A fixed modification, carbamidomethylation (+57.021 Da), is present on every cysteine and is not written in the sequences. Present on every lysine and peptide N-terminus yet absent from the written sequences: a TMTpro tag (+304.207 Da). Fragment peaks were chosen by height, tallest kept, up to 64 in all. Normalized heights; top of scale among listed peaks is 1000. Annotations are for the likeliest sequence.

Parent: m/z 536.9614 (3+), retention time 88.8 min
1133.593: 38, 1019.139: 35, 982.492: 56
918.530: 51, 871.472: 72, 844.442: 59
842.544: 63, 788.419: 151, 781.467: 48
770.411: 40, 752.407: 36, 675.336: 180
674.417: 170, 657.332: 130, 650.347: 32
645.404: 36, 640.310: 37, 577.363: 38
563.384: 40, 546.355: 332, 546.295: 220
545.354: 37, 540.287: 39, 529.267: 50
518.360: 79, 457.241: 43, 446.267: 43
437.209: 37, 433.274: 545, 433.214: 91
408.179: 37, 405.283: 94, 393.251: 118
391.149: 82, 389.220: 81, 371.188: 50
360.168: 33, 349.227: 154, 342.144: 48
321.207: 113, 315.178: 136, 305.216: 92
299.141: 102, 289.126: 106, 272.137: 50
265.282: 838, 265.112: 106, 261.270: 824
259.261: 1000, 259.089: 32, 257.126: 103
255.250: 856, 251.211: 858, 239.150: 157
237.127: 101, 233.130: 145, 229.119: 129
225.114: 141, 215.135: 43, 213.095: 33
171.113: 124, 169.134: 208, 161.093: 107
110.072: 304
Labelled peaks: 433.214: y4; 546.295: y5 +L; 675.336: y6 +E; 788.419: y7 +L; 433.274: b1 +Q; 546.355: b2 +L; 674.417: b3 +Q; 272.137: y2-NH3; 529.267: y5-NH3; 657.332: y6-H2O; 770.411: y7-H2O; 405.283: a1; 518.360: a2; 305.216: intact tag
Best match: QLQM[Oxidation]LELGSNR [99%]
Mods: oxidation on M4; Chemical formula: C61[13C]7H118N18[15N]2O22S; Error: -0.1 ppm; Intensity explained: 22%; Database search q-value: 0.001; Taxon: Cricetulus griseus; Order taken from the database: G8-R11

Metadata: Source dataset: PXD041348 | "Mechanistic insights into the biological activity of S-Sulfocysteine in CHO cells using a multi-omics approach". The origin of the sample is Cricetulus griseus. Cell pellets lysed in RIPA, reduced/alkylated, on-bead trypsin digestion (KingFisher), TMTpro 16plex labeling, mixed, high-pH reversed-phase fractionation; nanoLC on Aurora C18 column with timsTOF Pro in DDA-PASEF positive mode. Conditions of this sample: run type: fraction series; strain: CHO-K1 GS; material: cells; extract: tryptic peptides, high pH reversed-phase fraction; fraction: fraction 3. Digestion enzyme: trypsin. Instrument | timsTOF Pro.